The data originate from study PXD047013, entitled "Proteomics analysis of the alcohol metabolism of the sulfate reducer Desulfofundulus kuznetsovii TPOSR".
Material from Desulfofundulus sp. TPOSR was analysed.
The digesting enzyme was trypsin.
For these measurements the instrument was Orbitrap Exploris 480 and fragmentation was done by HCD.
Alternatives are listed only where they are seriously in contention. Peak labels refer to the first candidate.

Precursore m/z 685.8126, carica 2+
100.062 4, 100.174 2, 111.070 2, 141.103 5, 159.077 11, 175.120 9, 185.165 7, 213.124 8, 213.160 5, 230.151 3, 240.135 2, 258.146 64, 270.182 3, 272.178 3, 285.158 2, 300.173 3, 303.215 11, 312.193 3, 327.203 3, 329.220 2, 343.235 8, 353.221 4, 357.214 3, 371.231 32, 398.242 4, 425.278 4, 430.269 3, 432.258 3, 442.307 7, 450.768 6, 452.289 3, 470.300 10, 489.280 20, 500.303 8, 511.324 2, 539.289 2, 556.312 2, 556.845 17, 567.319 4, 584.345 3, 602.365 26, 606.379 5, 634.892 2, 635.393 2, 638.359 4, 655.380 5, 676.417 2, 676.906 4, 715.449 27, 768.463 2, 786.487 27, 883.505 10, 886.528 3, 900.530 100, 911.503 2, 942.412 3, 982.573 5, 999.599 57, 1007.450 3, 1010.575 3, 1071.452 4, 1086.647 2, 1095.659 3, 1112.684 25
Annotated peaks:
942.412  y7
1071.452  y8
300.173  b2
1007.450  y8-CH4SO
272.178  a2
Match: IWEFWM[Oxidation]EEGK - toss-up